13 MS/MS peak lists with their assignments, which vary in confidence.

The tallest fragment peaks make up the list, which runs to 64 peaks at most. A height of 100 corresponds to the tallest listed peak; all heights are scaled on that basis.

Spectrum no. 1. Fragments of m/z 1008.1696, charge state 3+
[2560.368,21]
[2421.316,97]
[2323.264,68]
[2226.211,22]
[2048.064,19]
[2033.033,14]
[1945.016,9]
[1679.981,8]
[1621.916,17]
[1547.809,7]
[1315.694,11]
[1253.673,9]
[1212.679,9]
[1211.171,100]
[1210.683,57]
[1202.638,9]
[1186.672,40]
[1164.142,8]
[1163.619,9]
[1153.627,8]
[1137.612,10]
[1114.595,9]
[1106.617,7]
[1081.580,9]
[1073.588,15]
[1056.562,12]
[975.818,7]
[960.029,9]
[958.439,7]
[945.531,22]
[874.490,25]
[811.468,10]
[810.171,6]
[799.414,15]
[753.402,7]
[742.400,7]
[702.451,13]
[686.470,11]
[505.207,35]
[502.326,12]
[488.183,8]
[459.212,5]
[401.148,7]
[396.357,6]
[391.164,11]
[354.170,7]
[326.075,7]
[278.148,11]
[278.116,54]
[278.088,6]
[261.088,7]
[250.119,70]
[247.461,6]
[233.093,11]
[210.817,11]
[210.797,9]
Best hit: NYSGT(ph)PPPALHEGPPLQLQAGDTVELLK
Match confidence: uncertain
Not ruled out: NYS(ph)GTPPPALHEGPPLQLQAGDTVELLK, uncertain
Same sequence; the site is what is uncertain.
Source protein: Guanine nucleotide exchange factor VAV3 (VAV3, Q9UKW4)
Protein positions: 602-629
Peaks accounted for (top candidate):
502.33  y4+
702.45  y6+
874.49  y8+
945.53  y9+
1073.59  y10+
1186.67  y11+
1621.92  y15+
811.47  y15++
1945.02  y18+
2226.21  y21+
2323.26  y22+
1210.68  y23++
278.12  b2+
1056.56  y10-NH3+
1153.63  y22-NH3++
2560.37  y25-H3PO4+
261.09  b2-NH3+
505.21  b5-H3PO4+
250.12  a2+
326.08  internal SGT(ph)

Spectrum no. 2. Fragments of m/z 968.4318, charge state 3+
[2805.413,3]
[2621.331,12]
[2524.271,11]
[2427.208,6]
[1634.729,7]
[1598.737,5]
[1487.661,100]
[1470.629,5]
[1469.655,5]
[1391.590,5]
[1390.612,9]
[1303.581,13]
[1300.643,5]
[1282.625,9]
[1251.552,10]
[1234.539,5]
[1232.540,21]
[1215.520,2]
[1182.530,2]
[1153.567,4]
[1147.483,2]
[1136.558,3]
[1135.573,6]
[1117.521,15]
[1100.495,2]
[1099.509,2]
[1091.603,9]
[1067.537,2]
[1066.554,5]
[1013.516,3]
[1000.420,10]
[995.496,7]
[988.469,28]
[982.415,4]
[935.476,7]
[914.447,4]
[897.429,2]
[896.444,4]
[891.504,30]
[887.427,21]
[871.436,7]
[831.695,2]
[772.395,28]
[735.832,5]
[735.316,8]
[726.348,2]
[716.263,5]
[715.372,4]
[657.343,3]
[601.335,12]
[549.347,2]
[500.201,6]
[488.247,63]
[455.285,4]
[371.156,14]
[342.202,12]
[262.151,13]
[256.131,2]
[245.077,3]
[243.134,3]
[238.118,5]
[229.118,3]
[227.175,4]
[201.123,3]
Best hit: LLDLSDSTS(ph)VASFPSADETDGNLPESR
Match confidence: outside chance
Not ruled out: LLDLSDS(ph)TSVASFPSADETDGNLPESR, outside chance; LLDLSDST(ph)SVASFPSADETDGNLPESR, outside chance
Same sequence; the site is what is uncertain.
Source protein: Rho-associated protein kinase 1 (ROCK1, Q13464)
Protein positions: 1094-1120
Peaks accounted for (top candidate):
262.15  y2+
488.25  y4+
601.34  y5+
715.37  y6+
772.40  y7+
887.43  y8+
988.47  y9+
1117.52  y10+
1232.54  y11+
1303.58  y12+
1390.61  y13+
1487.66  y14+
1634.73  y15+
227.18  b2+
342.20  b3+
455.29  b4+
657.34  b6+
1182.53  b11+
1099.51  y10-H2O+
1100.50  y10-NH3+
1215.52  y11-NH3+
1469.66  y14-H2O+
1470.63  y14-NH3+
914.45  b9-H3PO4+
1013.52  b10-H3PO4+
1251.55  b12-H2O+
201.12  internal LS
229.12  internal LD
238.12  internal PSA-H2O
245.08  internal DE
256.13  internal PSA
371.16  internal PSAD
500.20  internal PSADE

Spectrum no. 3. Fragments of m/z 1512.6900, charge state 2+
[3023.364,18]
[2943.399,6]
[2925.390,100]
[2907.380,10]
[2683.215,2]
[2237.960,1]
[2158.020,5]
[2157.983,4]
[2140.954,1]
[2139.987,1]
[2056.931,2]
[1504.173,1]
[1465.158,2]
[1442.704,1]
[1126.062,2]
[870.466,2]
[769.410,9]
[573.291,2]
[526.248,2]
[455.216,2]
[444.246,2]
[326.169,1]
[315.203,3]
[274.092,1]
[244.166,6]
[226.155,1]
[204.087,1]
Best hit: ATFMVGS(ph)YGPRPEEYEFLTPVEEAPK
Match confidence: uncertain
Not ruled out: AT(ph)FMVGSYGPRPEEYEFLTPVEEAPK, outside chance
Same sequence; the site is what is uncertain.
Source protein: Rho GDP-dissociation inhibitor 2 (ARHGDIB, P52566)
Protein positions: 139-164
Peaks accounted for (top candidate):
244.17  y2+
315.20  y3+
444.25  y4+
573.29  y5+
769.41  y7+
870.47  y8+
1126.06  y19++
226.16  y2-H2O+
2157.98  b19-H3PO4+
2237.96  b19-H2O+
1504.17  parent-NH3++

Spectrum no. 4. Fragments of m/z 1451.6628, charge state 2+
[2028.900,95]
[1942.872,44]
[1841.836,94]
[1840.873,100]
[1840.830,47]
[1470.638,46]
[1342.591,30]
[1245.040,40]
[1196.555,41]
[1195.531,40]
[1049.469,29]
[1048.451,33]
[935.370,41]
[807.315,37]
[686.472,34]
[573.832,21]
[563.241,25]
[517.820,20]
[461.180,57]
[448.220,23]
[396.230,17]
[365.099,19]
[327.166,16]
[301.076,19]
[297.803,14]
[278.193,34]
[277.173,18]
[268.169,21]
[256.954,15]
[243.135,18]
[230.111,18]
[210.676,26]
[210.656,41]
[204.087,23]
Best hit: ALTQPS(ph)PVSTPSSVQFFLQEDDSADR
Match confidence: favoured
Not ruled out: ALT(ph)QPSPVSTPSSVQFFLQEDDSADR, outside chance
Same sequence; the site is what is uncertain.
Source protein: Anion exchange protein 2 (SLC4A2, P04920)
Protein positions: 139-164
Peaks accounted for (top candidate):
448.22  y4+
563.24  y5+
807.32  y7+
935.37  y8+
1048.45  y9+
1195.53  y10+
1342.59  y11+
1470.64  y12+
1840.83  y16+
2028.90  y18+
1245.04  y22++
268.17  b3-H2O+
396.23  b4-H2O+
230.11  internal TQ
327.17  internal TQP
461.18  internal PS(ph)PV
1841.84  y16+ 13C

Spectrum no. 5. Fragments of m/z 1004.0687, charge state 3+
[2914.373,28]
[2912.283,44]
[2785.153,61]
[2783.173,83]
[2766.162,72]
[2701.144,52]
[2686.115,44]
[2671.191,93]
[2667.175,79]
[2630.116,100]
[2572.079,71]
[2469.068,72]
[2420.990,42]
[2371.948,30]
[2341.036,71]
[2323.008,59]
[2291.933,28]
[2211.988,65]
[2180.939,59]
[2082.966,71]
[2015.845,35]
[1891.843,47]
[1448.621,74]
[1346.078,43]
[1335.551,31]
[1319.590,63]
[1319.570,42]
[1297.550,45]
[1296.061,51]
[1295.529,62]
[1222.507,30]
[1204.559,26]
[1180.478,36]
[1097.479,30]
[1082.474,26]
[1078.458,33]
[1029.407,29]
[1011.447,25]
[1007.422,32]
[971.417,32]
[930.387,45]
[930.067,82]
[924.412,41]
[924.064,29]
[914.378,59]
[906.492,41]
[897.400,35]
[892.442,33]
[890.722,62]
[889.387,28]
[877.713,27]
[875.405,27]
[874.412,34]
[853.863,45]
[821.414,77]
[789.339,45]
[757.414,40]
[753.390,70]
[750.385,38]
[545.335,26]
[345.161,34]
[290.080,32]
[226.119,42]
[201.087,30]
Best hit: GAPPPAAS(ph)ASAAASGGEDEEEASS(ph)PDSGHLK
Match confidence: outside chance
Not ruled out: GAPPPAASAS(ph)AAASGGEDEEEASS(ph)PDSGHLK, outside chance; GAPPPAAS(ph)ASAAASGGEDEEEAS(ph)SPDSGHLK, outside chance
Same sequence; the site is what is uncertain.
Peaks accounted for (top candidate):
753.39  y7+
1007.42  y9+
1078.46  y10+
226.12  b3+
1295.53  y27-H3PO4++
1011.45  b12-H2O+
1082.47  b13-H2O+
2371.95  b26-H3PO4+
2766.16  b30-H3PO4+
971.42  parent-H3PO4+++

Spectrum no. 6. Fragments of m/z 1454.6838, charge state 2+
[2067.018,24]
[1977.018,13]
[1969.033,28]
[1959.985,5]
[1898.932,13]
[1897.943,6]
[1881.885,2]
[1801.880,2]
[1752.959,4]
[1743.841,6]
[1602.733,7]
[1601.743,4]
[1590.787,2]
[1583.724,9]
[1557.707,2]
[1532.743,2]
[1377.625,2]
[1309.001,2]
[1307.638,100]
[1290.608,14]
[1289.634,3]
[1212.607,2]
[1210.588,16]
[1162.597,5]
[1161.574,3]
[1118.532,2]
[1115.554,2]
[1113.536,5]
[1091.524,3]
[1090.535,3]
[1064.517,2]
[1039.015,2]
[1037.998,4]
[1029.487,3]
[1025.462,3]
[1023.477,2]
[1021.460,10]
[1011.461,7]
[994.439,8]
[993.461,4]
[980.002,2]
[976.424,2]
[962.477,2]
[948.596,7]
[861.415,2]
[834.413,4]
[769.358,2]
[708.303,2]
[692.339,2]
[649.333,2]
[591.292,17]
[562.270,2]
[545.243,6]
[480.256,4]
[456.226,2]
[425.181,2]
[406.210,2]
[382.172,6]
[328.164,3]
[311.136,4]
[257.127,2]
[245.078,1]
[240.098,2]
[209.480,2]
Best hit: QQAAYYGQTPGPGGPQPPPTQQGQQQAQ
Match confidence: probable
Calculated mass: 2907.3536 Da
Mass error: -0.2 ppm
Bonds covered: 9 of 27
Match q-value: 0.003
Source protein: Far upstream element-binding protein 2 (KHSRP, Q92945)
Protein positions: 684-711
Peaks accounted for:
1113.54  y10+
1210.59  y11+
1307.64  y12+
1532.74  y14+
1743.84  y17+
1897.94  y19+
257.13  b2+
328.16  b3+
562.27  b5+
1011.46  b9+
1601.74  b16+
456.23  y4-H2O+
1289.63  y12-H2O+
1290.61  y12-NH3+
240.10  b2-NH3+
311.14  b3-NH3+
382.17  b4-NH3+
545.24  b5-NH3+
708.30  b6-NH3+
993.46  b9-H2O+
994.44  b9-NH3+
1583.72  b16-H2O+
649.33  internal PPPTQQ
1602.73  b16+ 13C
1898.93  y19+ 13C

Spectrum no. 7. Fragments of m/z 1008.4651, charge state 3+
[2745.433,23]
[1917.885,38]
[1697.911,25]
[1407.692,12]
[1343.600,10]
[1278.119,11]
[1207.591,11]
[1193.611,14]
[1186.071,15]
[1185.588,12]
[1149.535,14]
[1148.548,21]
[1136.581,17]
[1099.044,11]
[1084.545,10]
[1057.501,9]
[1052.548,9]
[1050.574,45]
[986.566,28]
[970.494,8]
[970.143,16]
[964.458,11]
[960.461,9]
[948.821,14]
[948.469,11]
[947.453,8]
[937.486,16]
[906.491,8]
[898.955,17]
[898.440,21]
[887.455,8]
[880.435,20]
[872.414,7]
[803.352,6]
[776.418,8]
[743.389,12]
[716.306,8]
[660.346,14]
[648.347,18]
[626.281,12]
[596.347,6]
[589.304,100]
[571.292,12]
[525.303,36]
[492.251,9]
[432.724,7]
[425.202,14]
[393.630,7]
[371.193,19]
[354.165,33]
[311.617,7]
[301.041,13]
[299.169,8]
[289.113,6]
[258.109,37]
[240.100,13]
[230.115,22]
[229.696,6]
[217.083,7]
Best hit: QELANSSDATLPDRPLS(ph)PPLT(ph)APPTM(ox)K
Match confidence: probable
Calculated mass: 3022.3760 Da
Mass error: -0.8 ppm
Bonds covered: 6 of 26
Source protein: Rap1 GTPase-activating protein 2 (RAP1GAP2, Q684P5)
Protein positions: 29-55
Peaks accounted for:
492.25  y4+
589.30  y5+
660.35  y6+
1148.55  y10+
258.11  b2+
371.19  b3+
525.30  y5-CH4SO+
571.29  y5-H2O+
596.35  y6-CH4SO+
743.39  y7-H3PO4+
1050.57  y10-H3PO4+
1084.55  y10-CH4SO+
898.44  y16-H3PO4++
1185.59  y22-H3PO4++
1278.12  y24-H3PO4++
240.10  b2-H2O+
354.17  b3-NH3+
425.20  b4-NH3+
626.28  b6-NH3+
230.12  a2+
289.11  internal NSS

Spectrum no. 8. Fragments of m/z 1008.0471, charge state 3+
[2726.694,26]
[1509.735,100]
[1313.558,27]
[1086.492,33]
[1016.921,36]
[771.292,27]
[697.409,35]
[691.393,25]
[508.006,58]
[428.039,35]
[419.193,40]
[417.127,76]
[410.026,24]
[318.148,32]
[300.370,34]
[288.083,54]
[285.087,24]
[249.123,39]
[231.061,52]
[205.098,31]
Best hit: DDGELGGNFLHSFQNDNYS(ph)PSMTMS(ph)V
Match confidence: uncertain
Not ruled out: DDGELGGNFLHS(ph)FQNDNYSPSMTMS(ph)V, outside chance; DDGELGGNFLHSFQNDNY(ph)SPSMTMS(ph)V, outside chance
Same sequence; the site is what is uncertain.
Peaks accounted for (top candidate):
285.09  y2+
231.06  b2+
288.08  b3+
417.13  b4+
318.15  y3-H3PO4+
419.19  y4-H3PO4+

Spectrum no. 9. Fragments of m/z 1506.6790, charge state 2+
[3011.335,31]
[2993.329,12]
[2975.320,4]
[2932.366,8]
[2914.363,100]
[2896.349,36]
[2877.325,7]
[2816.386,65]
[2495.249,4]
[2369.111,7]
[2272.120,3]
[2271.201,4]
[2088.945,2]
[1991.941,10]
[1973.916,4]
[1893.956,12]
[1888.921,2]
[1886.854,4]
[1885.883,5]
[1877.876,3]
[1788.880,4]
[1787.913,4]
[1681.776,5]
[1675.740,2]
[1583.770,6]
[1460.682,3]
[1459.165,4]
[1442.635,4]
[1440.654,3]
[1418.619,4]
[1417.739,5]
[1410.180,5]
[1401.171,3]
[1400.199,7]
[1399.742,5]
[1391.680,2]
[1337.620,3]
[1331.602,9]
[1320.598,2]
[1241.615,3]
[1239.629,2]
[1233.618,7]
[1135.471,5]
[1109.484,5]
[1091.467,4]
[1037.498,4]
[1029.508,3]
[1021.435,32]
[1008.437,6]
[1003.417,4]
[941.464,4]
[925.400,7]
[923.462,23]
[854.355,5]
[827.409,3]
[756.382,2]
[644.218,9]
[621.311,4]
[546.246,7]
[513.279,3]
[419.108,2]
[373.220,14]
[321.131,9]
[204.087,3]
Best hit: HGGS(ph)PQPLATTPLSQEPVNPPSEAS(ph)PTR
Match confidence: probable
Calculated mass: 3011.3427 Da
Mass error: +0.2 ppm
Bonds covered: 12 of 27
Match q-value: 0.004
Source protein: Serine/arginine repetitive matrix protein 2 (SRRM2, Q9UQ35)
Protein positions: 374-401
Peaks accounted for:
373.22  y3+
1021.44  y9+
1135.47  y10+
1331.60  y12+
1675.74  y15+
1885.88  y17+
2272.12  y21+
2369.11  y22+
419.11  b4+
644.22  b6+
854.36  b8+
925.40  b9+
1337.62  b13+
1681.78  b16+
1877.88  b18+
1991.94  b19+
2088.95  b20+
1320.60  b25++
513.28  y5-H3PO4+
923.46  y9-H3PO4+
1003.42  y9-H2O+
1037.50  y10-H3PO4+
1233.62  y12-H3PO4+
1442.64  y13-H2O+
1787.91  y17-H3PO4+
1888.92  y18-H3PO4+
2271.20  y22-H3PO4+
321.13  b4-H3PO4+
546.25  b6-H3PO4+
756.38  b8-H3PO4+
827.41  b9-H3PO4+
1008.44  b10-H2O+
1029.51  b11-H3PO4+
1109.48  b11-H2O+
1239.63  b13-H3PO4+
1583.77  b16-H3PO4+
1893.96  b19-H3PO4+
1973.92  b19-H2O+

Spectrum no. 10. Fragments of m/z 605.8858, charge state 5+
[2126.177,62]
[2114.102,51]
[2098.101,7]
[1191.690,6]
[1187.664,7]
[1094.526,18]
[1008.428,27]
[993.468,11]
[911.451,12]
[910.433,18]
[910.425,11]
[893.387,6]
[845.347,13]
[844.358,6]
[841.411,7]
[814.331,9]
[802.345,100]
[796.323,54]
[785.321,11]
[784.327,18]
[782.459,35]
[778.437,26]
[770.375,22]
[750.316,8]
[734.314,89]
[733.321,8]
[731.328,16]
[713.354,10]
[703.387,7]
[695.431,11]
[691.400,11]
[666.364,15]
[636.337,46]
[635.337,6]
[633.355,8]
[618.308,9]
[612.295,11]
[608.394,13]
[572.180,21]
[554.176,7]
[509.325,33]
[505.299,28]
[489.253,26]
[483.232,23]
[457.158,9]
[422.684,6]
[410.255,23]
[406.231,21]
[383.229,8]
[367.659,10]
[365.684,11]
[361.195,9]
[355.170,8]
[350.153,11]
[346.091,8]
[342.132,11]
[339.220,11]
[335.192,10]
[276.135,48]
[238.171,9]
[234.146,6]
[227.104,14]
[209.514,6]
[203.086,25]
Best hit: ES(ph)RQESDPEDDDVKKPALQSSVVATSK
Match confidence: uncertain
Not ruled out: ESRQES(ph)DPEDDDVKKPALQSSVVATSK, outside chance
Same sequence; the site is what is uncertain.
Source protein: Pinin (PNN, Q9H307)
Protein positions: 95-121
Peaks accounted for (top candidate):
234.15  y2+
335.19  y3+
406.23  y4+
505.30  y5+
691.40  y7+
778.44  y8+
1187.66  y12+
2114.10  y20+
355.17  b3-H3PO4+
483.23  b4-H3PO4+
350.15  b6-H3PO4++
814.33  b7-H3PO4+

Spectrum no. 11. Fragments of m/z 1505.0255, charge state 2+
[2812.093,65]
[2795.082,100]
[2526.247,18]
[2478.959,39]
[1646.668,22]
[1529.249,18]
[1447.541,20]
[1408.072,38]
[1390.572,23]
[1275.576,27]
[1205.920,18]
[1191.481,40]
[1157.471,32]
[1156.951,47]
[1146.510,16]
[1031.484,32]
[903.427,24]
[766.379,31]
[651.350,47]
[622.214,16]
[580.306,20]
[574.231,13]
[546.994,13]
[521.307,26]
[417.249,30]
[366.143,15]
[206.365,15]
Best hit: EGMNPS(ph)YDEYADS(ph)DEDQHDAYLER
Match confidence: uncertain
Not ruled out: EGMNPSY(ph)DEYADS(ph)DEDQHDAYLER, outside chance; EGMNPSYDEY(ph)ADS(ph)DEDQHDAYLER, outside chance
Same sequence; the site is what is uncertain.
Peaks accounted for (top candidate):
417.25  y3+
580.31  y4+
651.35  y5+
766.38  y6+
903.43  y7+
1031.48  y8+
1146.51  y9+
1275.58  y10+
1390.57  y11+

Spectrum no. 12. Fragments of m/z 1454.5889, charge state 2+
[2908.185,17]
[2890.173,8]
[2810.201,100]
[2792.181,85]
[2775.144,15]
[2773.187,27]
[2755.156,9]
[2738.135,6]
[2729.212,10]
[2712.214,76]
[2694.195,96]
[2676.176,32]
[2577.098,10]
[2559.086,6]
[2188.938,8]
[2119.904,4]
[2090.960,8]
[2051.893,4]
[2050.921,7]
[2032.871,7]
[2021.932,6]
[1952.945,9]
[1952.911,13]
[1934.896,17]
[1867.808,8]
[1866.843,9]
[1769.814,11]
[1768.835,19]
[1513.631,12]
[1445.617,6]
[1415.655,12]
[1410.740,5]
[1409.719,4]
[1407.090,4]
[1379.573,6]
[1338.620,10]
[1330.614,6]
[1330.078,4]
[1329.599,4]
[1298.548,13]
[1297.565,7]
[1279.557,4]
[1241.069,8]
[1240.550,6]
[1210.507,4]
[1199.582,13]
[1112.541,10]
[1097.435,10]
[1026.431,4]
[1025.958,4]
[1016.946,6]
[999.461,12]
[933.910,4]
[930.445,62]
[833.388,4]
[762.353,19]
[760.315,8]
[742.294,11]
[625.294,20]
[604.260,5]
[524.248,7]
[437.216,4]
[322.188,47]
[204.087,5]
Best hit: VDSSTNSS(ph)PSPQQSESLS(ph)PAHTSDFR
Match confidence: probable
Calculated mass: 2907.1597 Da
Mass error: +1.2 ppm
Bonds covered: 14 of 25
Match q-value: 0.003
Source protein: B-cell CLL/lymphoma 7 protein family member B (BCL7B, Q9BQE9)
Protein positions: 105-130
Peaks accounted for:
322.19  y2+
437.22  y3+
524.25  y4+
625.29  y5+
762.35  y6+
833.39  y7+
930.45  y8+
1097.44  y9+
1210.51  y10+
1297.57  y11+
1513.63  y13+
933.91  y16++
2050.92  y18+
1025.96  y18++
604.26  b6+
999.46  y9-H3PO4+
1112.54  y10-H3PO4+
1199.58  y11-H3PO4+
1279.56  y11-H2O+
1415.66  y13-H3PO4+
1768.84  y16-H3PO4+
1952.91  y18-H3PO4+
2032.87  y18-H2O+
1016.95  y18-H2O++
2119.90  y19-H3PO4+
1298.55  y24-H3PO4++
760.32  b8-H3PO4+
2908.19  parent+

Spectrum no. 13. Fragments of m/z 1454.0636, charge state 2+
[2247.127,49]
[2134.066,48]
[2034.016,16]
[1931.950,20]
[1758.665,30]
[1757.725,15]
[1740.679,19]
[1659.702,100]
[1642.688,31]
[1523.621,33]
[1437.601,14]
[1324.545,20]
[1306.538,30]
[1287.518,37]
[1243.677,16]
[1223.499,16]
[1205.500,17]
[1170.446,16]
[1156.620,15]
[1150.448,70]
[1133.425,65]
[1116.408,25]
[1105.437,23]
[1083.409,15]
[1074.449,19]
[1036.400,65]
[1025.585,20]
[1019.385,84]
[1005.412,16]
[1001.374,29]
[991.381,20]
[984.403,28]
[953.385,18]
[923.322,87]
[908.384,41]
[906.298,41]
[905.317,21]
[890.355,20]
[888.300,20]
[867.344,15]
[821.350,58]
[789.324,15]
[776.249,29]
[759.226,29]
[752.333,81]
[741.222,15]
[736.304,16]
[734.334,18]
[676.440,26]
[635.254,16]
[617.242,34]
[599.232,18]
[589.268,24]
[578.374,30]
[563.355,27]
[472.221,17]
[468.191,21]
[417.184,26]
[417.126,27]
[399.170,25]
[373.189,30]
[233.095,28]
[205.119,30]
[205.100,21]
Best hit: DDGEMGGNFLNPFQSESYS(ph)PSMTMSV
Match confidence: probable
Calculated mass: 2906.1122 Da
Mass error: +0.1 ppm
Bonds covered: 7 of 25
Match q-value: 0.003
Source protein: Single-stranded DNA-binding protein 2 (SSBP2, P81877)
Protein positions: 336-361
Peaks accounted for:
205.12  y2+
752.33  y7+
417.13  b4+
776.25  b8+
923.32  b9+
1036.40  b10+
1150.45  b11+
821.35  y8-H3PO4+
1287.52  y12-H3PO4+
1659.70  y15-H3PO4+
759.23  b8-NH3+
905.32  b9-H2O+
906.30  b9-NH3+
1019.39  b10-NH3+
1133.43  b11-NH3+
205.10  internal MT-CO
233.10  internal MT
373.19  internal PFQ
417.18  internal PSMT
635.25  internal PSMTMS

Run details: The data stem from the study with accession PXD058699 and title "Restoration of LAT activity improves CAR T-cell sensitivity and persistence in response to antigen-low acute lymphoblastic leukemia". The analysed material came from Homo sapiens. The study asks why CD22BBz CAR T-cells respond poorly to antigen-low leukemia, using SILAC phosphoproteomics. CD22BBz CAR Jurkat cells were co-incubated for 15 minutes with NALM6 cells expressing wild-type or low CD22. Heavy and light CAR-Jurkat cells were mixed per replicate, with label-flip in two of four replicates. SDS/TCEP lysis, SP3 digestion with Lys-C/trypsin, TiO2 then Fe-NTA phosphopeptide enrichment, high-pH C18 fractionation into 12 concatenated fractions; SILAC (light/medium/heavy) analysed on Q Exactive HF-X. The sample was digested using trypsin. Mass spectrometer: Q Exactive HF-X. Fragments with a clear isotope pattern were recalculated as singly charged ions.